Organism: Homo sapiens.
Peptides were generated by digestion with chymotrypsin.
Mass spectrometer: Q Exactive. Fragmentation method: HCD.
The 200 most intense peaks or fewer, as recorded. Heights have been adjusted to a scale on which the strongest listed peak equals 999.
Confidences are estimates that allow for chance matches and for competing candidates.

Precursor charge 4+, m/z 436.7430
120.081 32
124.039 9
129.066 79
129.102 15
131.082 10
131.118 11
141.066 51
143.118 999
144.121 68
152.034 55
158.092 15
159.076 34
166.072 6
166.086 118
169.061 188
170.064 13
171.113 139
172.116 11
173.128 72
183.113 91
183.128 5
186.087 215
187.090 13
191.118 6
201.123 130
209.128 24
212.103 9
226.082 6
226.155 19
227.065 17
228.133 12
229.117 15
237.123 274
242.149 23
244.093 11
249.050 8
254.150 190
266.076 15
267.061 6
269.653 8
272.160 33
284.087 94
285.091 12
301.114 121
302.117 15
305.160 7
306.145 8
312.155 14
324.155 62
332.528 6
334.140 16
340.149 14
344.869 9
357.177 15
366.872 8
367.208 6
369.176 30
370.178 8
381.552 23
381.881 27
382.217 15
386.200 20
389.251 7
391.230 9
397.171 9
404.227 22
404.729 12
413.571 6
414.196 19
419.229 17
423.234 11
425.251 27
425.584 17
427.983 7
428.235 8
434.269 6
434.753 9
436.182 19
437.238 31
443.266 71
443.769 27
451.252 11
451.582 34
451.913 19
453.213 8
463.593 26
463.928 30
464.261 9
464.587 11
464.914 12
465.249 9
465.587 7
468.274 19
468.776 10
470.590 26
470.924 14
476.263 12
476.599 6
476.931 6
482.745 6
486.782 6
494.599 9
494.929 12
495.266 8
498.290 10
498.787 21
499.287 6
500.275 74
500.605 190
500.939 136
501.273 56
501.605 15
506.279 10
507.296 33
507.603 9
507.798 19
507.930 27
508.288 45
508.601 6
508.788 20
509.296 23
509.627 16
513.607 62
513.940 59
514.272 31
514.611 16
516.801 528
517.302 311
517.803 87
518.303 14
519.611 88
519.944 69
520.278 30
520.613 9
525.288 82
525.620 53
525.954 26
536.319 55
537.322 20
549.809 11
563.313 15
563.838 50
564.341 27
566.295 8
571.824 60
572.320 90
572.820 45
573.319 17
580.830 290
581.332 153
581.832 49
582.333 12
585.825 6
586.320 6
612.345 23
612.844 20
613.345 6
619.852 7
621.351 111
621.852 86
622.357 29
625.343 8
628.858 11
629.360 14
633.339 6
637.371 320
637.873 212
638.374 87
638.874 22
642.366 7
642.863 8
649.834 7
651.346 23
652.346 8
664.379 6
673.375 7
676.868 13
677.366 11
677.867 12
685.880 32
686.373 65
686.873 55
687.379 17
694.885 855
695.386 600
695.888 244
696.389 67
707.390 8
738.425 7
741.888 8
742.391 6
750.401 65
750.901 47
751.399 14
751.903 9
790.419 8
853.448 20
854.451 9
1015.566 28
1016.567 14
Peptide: GIGQDIQPKRDLTRF
Confidence: very strong, 99%
Alternatives: -
Mods: none; Elemental formula: C76H126N24O23; Theoretical neutral mass: 1742.9428 Da; Explained intensity: 66%; Bond coverage: 12 of 14; Precursor neutral mass: 1742.943 Da
Fragment assignments: 166.086 y1 | 423.234 y3 | 536.319 y4 | 651.346 y5 | 404.227 y6(2+) | 468.274 y7(2+) | 516.801 y8(2+) | 344.869 y8(3+) | 580.830 y9(2+) | 637.371 y10(2+) | 425.251 y10(3+) | 694.885 y11(2+) | 463.593 y11(3+) | 506.279 y12(3+) | 525.288 y13(3+) | 171.113 b2 | 228.133 b3 | 305.160 y2-NH3 | 633.339 y5-H2O | 790.419 y6-NH3 | 1015.566 y8-NH3 | 508.288 y8-NH3(2+) | 571.824 y9-H2O(2+) | 572.320 y9-NH3(2+) | 628.858 y10-NH3(2+) | 685.880 y11-H2O(2+) | 686.373 y11-NH3(2+) | 750.401 y12-NH3(2+) | 453.213 b5-H2O | 566.295 b6-H2O | 143.118 a2 | 158.092 internal GQ-CO | 186.087 internal GQ | 201.123 internal DI-CO | 226.155 internal PK | 229.117 internal DI | 242.149 internal IQ | 244.093 internal QD | 301.114 internal GQD | 357.177 internal QDI | 414.196 internal IGQD | 120.081 imm F | 144.121 a2+i | 172.116 b2+i | 187.090 internal GQ+i | 302.117 internal GQD+i | 404.729 y6(2+)+i | 425.584 y10(3+)+i | 463.928 y11(3+)+i | 464.261 y11(3+)+2i | 468.776 y7(2+)+i | 508.788 y8-NH3(2+)+i | 517.302 y8(2+)+i | 517.803 y8(2+)+2i | 518.303 y8(2+)+3i | 525.620 y13(3+)+i | 525.954 y13(3+)+2i | 537.322 y4+i | 572.820 y9-NH3(2+)+i | 573.319 y9-NH3(2+)+2i | 581.332 y9(2+)+i | 581.832 y9(2+)+2i | 582.333 y9(2+)+3i | 629.360 y10-NH3(2+)+i | 637.873 y10(2+)+i | 638.374 y10(2+)+2i | 638.874 y10(2+)+3i | 652.346 y5+i | 686.873 y11-NH3(2+)+i | 687.379 y11-NH3(2+)+2i | 695.386 y11(2+)+i | 695.888 y11(2+)+2i | 696.389 y11(2+)+3i | 750.901 y12-NH3(2+)+i | 751.399 y12-NH3(2+)+2i | 751.903 y12-NH3(2+)+3i | 1016.567 y8-NH3+i